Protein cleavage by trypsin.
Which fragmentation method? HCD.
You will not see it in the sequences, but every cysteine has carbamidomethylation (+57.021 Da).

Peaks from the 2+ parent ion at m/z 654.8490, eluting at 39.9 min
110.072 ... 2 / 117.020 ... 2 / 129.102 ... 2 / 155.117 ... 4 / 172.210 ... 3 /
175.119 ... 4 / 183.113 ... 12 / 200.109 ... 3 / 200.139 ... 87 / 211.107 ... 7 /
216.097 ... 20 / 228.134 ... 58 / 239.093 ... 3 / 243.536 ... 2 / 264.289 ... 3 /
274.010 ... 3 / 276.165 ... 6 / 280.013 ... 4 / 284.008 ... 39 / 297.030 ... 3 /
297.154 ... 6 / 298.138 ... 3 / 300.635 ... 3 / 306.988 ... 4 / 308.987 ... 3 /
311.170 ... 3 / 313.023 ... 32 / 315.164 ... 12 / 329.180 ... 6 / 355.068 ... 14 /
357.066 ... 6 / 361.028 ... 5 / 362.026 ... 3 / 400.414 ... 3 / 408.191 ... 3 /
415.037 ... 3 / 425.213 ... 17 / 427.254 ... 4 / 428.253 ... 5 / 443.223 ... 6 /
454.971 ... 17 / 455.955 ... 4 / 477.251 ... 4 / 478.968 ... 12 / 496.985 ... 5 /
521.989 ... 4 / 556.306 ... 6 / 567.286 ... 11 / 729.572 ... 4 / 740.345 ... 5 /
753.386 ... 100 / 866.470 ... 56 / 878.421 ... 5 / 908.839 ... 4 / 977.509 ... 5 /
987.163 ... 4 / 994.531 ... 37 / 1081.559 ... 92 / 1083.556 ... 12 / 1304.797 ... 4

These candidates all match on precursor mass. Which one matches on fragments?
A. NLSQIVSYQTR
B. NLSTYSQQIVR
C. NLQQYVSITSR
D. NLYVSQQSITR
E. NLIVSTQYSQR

A fits best. The number of matched b and y ions is 11 for A, 5 for B, 4 for C, 4 for D and 3 for E.

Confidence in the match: 0.99
Peak annotations: 175.119 [y1+] | 200.139 [a2+] | 211.107 [b2-NH3+] | 216.097 [SQ internal] | 228.134 [b2+] | 276.165 [y2+] | 297.154 [b3-H2O+] | 298.138 [b3-NH3+] | 311.170 [LSQ-H2O internal] | 315.164 [b3+] | 329.180 [LSQ internal] | 425.213 [b4-H2O+] | 443.223 [b4+] | 556.306 [b5+] | 567.286 [y4+] | 753.386 [y6+] | 866.470 [y7+] | 977.509 [y8-NH3+] | 994.531 [y8+] | 1081.559 [y9+]